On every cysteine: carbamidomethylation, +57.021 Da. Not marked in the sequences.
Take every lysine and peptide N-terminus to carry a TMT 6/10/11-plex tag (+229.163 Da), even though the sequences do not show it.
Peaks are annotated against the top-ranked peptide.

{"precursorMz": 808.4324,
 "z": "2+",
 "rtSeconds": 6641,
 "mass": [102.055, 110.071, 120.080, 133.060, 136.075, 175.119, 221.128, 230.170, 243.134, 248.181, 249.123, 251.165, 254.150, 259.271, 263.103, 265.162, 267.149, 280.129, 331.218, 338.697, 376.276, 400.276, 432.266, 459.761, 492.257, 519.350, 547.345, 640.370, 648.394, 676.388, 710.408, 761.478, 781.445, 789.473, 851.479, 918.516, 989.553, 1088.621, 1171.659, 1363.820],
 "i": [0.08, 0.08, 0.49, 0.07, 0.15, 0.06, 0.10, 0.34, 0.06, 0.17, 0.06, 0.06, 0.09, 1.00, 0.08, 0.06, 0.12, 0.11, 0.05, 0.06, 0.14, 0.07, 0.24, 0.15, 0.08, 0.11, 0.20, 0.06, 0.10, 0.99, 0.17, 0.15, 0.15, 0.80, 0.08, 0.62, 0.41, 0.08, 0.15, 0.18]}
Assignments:
ion	m/z
y_1 +N	133.060
y_2 +F	280.129
b_1 +T	331.218
b_2 +T	432.266
b_4 +PF	676.388
b_5 +I	789.473
b_6 +E	918.516
b_7 +A	989.553
b_8 +V	1088.621
y_2-NH3	263.103
b_9-H2O	1171.659
a_4	648.394
a_5	761.478
int. TF-CO	221.128
int. IE	243.134
int. TF	249.123
immonium E	102.055
immonium F	120.080
tag ion	230.170
Match: TTPFIEAVTFFN
Assignment confidence: confident
PTMs: only the fixed ones; Molecular formula: C75[13C]4H115N14[15N]O21; Calculated mass: 1614.8496 Da; Precursor error: +0.4 ppm; Protein: Uncharacterized FAD-linked oxidoreductase YgaK (ygaK, Q796Y5); Observed mass: 1614.850 Da

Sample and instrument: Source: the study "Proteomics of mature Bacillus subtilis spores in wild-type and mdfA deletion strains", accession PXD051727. Sample species: Bacillus subtilis PY79. Spores lysed in 8 M urea, reduced with TCEP, alkylated with chloroacetamide, digested with LysC and trypsin, C18 desalted, TMT10plex labelled, high-pH reversed-phase fractionated into 8 fractions; nano-UPLC C18 with Orbitrap Fusion Lumos HCD data-dependent acquisition. Sample details: strain: PY79; material: mature spores; extract: high pH reversed-phase peptide fraction; fraction: 6. The protease used was trypsin.